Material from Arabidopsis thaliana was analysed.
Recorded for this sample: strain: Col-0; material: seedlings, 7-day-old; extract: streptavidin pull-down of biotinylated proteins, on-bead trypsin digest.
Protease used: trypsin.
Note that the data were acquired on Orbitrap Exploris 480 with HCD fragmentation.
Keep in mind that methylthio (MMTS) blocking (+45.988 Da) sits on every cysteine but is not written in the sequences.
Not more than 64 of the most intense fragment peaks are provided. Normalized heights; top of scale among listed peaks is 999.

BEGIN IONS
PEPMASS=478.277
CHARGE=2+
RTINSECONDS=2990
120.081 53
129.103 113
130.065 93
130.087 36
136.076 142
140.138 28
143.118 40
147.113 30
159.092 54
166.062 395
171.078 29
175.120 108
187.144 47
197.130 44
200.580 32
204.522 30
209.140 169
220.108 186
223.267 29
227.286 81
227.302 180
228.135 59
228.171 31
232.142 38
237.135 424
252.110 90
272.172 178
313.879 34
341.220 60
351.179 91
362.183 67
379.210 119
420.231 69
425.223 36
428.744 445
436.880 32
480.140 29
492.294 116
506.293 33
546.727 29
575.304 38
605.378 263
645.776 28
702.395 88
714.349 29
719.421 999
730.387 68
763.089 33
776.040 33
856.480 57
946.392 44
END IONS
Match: VHNLIFGR (confidence 0.99)
Share of listed intensity explained: 59% | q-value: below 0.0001 | Order taken from the database: none
Labelled peaks: y6 (719.421) | y7^2+ (428.744) | b2 (237.135) | y5 (605.378) | a2 (209.140) | y3 (379.210) | y4 (492.294) | y1 (175.120) | b3 (351.179) | internal HN (252.110) | y6-17 (702.395) | y7-17^2+ (420.231) | y3-17 (362.183) | internal NLI (341.220) | internal NL (228.135) | y7 (856.480) | F immonium (120.081) | y2 (232.142)